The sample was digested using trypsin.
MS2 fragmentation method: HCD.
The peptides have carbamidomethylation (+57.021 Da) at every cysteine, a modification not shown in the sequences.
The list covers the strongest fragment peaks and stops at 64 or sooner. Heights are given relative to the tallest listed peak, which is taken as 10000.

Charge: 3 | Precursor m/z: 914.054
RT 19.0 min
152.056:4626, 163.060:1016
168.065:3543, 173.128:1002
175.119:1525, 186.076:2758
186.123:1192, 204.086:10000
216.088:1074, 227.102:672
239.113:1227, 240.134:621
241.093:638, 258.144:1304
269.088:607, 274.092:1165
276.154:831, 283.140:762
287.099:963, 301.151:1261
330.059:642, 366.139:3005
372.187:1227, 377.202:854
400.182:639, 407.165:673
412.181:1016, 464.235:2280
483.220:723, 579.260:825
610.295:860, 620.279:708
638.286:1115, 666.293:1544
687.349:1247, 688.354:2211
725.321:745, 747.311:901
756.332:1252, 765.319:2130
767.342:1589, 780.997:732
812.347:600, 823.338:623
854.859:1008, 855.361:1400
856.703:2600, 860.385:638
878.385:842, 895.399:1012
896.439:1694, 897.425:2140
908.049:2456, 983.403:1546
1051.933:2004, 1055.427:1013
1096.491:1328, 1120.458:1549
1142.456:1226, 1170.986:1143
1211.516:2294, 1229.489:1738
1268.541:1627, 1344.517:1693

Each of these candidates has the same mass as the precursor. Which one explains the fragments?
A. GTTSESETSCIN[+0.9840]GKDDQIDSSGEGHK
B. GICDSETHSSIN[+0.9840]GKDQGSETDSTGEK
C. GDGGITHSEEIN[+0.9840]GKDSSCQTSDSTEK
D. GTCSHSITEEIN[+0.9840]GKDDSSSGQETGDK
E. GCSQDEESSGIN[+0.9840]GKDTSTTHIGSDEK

Option C, GDGGITHSEEIN[+0.9840]GKDSSCQTSDSTEK.

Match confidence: confident, 99%
Peak identities:
276.15: y2
377.20: y3
464.24: y4
579.26: y5
666.29: y6
767.34: y7
895.40: y8
1055.43: y9
1142.46: y10
1229.49: y11
1344.52: y12
765.32: y14++
1051.93: y19++
1120.46: y20++
1170.99: y21++
856.70: y24+++
287.10: b4
400.18: b5
638.29: b7
725.32: b8
983.40: b10
1096.49: b11
1211.52: b12
1268.54: b13
756.33: b15++
258.14: y2-H2O
269.09: b4-H2O
483.22: b6-H2O
620.28: b7-H2O
372.19: a5
610.30: a7
908.05: prec-H2O+++
186.12: internal GK
239.11: internal TH
301.15: internal N[+0.9840]GK